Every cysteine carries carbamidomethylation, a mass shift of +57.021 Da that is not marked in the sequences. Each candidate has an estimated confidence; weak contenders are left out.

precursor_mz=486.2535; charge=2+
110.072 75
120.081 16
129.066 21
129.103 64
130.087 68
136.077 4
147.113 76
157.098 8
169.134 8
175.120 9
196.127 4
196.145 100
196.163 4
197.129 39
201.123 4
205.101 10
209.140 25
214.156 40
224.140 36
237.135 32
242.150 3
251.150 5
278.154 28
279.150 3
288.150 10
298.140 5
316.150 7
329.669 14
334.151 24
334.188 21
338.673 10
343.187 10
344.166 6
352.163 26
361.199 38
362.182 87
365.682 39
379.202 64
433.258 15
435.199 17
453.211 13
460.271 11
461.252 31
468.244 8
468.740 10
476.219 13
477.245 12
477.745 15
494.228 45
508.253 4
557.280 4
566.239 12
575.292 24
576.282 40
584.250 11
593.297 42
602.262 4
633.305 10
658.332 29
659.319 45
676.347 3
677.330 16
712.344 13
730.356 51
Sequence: QIHVDTMK
Assignment confidence: 99%
Modifications: none | Elemental formula: C41H70N12O13S | Explained intensity: 62% | Protein's organism: Homo sapiens | Residues the ladder does not order: Q1-I2, H3-V4, D5-T6
Annotated peaks: 110.072 Imm-H; 129.103 y(1)-H2O+; 130.087 y(1)-NH3+; 147.113 y(1)+; 209.140 int. HV-CO; 214.156 a(2)+; 224.140 b(2)-H2O+; 237.135 int. HV; 242.150 b(2)+; 251.150 int. IH; 278.154 y(2)+; 288.150 b(5)-H2O++; 298.140 int. VDT-H2O; 316.150 int. VDT; 338.673 b(6)-H2O++; 352.163 int. HVD; 361.199 b(3)-H2O+; 362.182 b(3)-NH3+; 365.682 y(6)++; 453.211 int. HVDT; 460.271 b(4)-H2O+; 461.252 b(4)-NH3+; 476.219 y(4)-H2O+; 477.245 precursor-H2O++; 477.745 precursor-NH3++; 494.228 y(4)+; 575.292 b(5)-H2O+; 576.282 b(5)-NH3+; 676.347 b(6)-H2O+; 677.330 b(6)-NH3+; 712.344 y(6)-H2O+; 730.356 y(6)+

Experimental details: organism=Homo sapiens. Spectra were acquired by HCD fragmentation.